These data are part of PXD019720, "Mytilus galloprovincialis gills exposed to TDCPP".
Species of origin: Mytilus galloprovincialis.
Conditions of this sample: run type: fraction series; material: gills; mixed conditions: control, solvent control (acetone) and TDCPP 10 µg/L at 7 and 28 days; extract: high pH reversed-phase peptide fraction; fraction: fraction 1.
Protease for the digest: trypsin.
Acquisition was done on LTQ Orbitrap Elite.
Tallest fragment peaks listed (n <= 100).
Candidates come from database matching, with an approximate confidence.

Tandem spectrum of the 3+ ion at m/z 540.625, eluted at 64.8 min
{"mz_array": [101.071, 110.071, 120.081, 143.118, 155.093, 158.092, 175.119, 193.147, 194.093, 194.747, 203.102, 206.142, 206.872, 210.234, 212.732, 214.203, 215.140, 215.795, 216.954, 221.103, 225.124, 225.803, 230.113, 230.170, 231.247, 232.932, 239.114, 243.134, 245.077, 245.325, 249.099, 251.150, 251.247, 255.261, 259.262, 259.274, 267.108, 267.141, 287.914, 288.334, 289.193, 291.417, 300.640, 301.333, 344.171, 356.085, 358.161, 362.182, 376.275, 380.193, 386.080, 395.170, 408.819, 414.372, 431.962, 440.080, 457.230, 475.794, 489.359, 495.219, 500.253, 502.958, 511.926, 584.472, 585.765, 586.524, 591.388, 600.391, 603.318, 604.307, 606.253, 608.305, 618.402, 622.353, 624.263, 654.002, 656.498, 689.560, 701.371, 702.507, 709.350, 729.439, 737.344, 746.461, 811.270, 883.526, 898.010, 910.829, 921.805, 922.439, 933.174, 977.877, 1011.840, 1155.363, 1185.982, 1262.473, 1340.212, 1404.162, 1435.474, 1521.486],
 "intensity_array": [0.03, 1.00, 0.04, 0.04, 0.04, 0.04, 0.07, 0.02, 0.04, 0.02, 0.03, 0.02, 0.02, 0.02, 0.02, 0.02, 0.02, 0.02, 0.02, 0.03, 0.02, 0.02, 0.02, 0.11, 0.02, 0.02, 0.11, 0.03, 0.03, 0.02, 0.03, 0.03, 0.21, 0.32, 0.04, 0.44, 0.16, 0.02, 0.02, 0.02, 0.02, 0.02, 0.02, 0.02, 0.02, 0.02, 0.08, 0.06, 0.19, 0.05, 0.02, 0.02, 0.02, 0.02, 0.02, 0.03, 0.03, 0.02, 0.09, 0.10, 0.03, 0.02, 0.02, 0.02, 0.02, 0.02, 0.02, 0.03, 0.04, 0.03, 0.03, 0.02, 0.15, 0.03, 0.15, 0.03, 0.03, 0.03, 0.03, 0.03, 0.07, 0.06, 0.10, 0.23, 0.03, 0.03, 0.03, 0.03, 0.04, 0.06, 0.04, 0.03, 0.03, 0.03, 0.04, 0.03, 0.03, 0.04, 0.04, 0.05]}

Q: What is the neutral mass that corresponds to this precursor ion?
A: Neutral mass: 1618.853 Da; formula: (m/z − 1.00728) × 3.

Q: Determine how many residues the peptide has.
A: 11 residues in total.

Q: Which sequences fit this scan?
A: HEIDELHQEIK[+229.1629] (0.99)

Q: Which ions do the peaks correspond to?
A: immonium Q at 101.071, immonium H at 110.071, int(EI-CO) at 215.140, int(EI-H2O) at 225.124, tag ion at 230.170, a2 at 239.114, int(EI) at 243.134, int(DE) at 245.077, b2-H2O at 249.099, int(LH) at 251.150, b2 at 267.108, int(EID) at 358.161, b3-H2O at 362.182, y1 at 376.275, b3 at 380.193, int(HQE) at 395.170, y2 at 489.359, b4 at 495.219, y3-H2O at 600.391, b5-H2O at 606.253, y3 at 618.402, b5 at 624.263, a6 at 709.350, y4-NH3 at 729.439, b6 at 737.344, y4 at 746.461, y5 at 883.526

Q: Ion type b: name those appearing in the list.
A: b2, b3, b4, b5 and b6.

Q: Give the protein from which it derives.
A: C1q domain-containing protein (MGAL_10B028338, A0A8B6BQU4), residues 83 to 93 (other genes whose proteins hold it: 2).

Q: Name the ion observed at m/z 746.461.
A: Ion: y4. m/z: 746.461. Corresponds to the last 4 residues (QEIK), charge 1+.